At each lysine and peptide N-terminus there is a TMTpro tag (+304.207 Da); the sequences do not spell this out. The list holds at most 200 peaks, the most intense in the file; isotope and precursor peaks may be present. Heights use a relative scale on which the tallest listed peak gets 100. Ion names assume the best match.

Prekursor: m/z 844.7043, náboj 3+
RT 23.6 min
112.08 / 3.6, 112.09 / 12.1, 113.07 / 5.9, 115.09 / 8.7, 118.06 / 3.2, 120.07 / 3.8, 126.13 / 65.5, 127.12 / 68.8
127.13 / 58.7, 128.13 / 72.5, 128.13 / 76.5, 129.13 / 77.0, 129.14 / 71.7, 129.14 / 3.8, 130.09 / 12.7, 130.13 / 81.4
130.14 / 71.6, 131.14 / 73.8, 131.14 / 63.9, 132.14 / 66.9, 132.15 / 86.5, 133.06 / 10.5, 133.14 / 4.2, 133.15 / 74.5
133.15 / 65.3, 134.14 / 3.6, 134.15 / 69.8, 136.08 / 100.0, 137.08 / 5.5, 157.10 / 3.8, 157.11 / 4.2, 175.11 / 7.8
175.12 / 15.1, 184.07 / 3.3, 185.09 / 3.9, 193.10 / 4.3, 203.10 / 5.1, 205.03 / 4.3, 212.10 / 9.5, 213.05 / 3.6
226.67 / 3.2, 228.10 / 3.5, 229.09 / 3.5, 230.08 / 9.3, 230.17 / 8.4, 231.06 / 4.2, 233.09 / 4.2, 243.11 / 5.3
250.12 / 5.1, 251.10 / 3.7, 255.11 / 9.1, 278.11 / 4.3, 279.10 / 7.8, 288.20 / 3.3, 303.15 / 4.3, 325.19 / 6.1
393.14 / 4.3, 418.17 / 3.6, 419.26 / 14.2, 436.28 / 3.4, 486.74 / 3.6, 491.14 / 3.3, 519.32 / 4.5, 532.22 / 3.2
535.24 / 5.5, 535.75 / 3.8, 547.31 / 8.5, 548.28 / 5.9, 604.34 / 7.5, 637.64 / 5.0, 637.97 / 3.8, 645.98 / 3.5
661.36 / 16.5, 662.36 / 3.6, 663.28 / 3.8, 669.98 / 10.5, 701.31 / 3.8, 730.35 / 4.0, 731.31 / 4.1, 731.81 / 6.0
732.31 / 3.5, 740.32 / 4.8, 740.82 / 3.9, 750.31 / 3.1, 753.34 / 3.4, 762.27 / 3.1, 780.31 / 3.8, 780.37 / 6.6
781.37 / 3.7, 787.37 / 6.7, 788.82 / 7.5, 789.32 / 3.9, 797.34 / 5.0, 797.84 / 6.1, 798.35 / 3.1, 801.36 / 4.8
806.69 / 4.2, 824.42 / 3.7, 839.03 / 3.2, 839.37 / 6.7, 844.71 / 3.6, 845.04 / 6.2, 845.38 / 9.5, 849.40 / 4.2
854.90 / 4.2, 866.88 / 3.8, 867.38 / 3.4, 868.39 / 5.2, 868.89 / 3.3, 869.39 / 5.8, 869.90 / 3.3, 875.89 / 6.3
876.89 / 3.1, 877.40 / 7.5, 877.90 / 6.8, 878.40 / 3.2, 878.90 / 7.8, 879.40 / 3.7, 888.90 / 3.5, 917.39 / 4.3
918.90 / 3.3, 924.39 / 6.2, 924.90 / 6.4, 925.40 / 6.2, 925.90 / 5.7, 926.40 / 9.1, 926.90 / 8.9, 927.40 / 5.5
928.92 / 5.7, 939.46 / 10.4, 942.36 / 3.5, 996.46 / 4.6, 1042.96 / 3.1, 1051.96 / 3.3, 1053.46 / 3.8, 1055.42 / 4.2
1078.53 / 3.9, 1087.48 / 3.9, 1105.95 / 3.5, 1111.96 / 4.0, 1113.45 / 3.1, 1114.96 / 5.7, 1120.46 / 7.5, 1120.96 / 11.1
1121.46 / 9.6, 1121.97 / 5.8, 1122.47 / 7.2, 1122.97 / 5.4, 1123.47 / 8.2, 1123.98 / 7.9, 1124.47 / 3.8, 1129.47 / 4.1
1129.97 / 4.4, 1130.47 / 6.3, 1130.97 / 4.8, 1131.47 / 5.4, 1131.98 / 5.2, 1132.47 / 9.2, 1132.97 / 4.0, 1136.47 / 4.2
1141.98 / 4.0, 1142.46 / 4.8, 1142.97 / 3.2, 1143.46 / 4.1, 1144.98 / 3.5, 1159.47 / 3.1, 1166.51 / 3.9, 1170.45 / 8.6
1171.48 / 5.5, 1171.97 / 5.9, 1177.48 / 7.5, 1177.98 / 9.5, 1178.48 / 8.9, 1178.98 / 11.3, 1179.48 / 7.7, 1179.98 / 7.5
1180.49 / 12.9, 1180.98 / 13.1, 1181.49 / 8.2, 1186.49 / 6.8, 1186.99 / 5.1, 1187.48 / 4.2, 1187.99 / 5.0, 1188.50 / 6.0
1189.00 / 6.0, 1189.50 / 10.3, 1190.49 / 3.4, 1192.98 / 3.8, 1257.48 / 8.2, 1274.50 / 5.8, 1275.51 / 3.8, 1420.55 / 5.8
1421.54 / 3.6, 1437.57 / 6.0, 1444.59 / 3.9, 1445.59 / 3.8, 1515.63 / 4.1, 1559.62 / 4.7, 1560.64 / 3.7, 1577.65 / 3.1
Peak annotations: 1274.50 y11, 1437.57 y12, 797.34 y13^2, 419.26 b1, 547.31 b2, 604.34 b3, 661.36 b4, 824.42 b5, 939.46 b6, 548.28 b7^2, 730.35 b11^2, 787.37 b12^2, 230.08 y2-H2O, 231.06 y2-NH3, 393.14 y3-H2O, 942.36 y7-NH3, 1055.42 y8-H2O, 1170.45 y10-NH3, 1257.48 y11-NH3, 1420.55 y12-NH3, 788.82 y13-NH3^2, 1078.53 b7-NH3, 519.32 a2, 839.03 precursor-NH3^3, 844.71 precursor^3, 229.09 internal GGN, 243.11 internal QGG, 278.11 internal GGY, 112.09 Imm-R-NH3, 136.08 Imm-Y, 126.13 reporter, 127.12 reporter, 127.13 reporter, 128.13 reporter, 128.13 reporter, 129.13 reporter, 129.14 reporter, 129.14 reporter, 130.13 reporter, 130.14 reporter, 131.14 reporter, 131.14 reporter, 132.14 reporter, 132.15 reporter, 133.14 reporter, 133.15 reporter, 133.15 reporter, 134.14 reporter, 134.15 reporter, 137.08 Imm-Y 13C, 662.36 b4 13C, 789.32 y13-NH3^2 13C, 797.84 y13^2 13C, 798.35 y13^2 13C2, 839.37 precursor-NH3^3 13C, 845.04 precursor^3 13C, 845.38 precursor^3 13C2, 1275.51 y11 13C
Likeliest peptide: NQGGYDRYSGGNYRDNYDN (0.99)
Modifications: only the fixed ones; Molecular formula: C100[13C]7H151N31[15N]2O39; Calculated mass: 2531.1022 Da; Intensity explained: 66%; Cleavages seen: 10 of 18; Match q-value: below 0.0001; Protein match: RNA-binding protein 3 (RBM3, P98179)

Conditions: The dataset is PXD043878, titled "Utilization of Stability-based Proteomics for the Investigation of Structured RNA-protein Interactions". The sample originates from Homo sapiens. Experimental condition: strain: LNCaP; material: nuclear lysate. The peptides result from digestion with trypsin. Instrument: Orbitrap Exploris 480; fragmentation: HCD.